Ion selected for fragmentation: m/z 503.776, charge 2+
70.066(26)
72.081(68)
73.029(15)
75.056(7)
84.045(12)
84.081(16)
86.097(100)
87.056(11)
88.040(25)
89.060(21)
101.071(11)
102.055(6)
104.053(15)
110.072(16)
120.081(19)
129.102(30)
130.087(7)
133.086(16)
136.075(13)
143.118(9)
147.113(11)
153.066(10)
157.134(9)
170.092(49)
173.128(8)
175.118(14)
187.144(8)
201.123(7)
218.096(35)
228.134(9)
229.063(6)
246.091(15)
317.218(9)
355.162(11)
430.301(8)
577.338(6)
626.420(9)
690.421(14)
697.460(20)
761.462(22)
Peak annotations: 86.097 = Imm-L/I, 218.096 = a2, 129.102 = y1-H2O, 761.462 = y7, 697.460 = y7-CH4SO, 84.081 = Imm-K-NH3, 246.091 = b2, 104.053 = Imm-M, 690.421 = y6, 147.113 = y1, 87.056 = a1, 317.218 = y3, 626.420 = y6-CH4SO, 430.301 = y4, 130.087 = y1-NH3, 577.338 = y5, 229.063 = b2-NH3
Best match: NMALM(+15.99)LGIK
How sure: secure, 99%
Mods: oxidation on M5; Theoretical neutral mass: 1005.5351 Da; Backbone bonds with an ion: 6 of 8; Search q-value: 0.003; Protein match: Putative glycolate oxidase, subunit GlcD (HMP0721_1530, E6MHP5); Position in protein: 449-457; Protein's organism: Pseudoramibacter alactolyticus; Precursor neutral mass: 1005.537 Da; Residues whose order the peaks leave open: N1-M2, G7-I8

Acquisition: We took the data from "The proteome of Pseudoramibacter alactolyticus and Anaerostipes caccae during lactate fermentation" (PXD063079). The study covers Anaerostipes caccae and Pseudoramibacter alactolyticus. The sample: material: cells; time: mid-exponential phase. The sample was digested using trypsin. Recorded with HCD fragmentation (instrument: Q Exactive).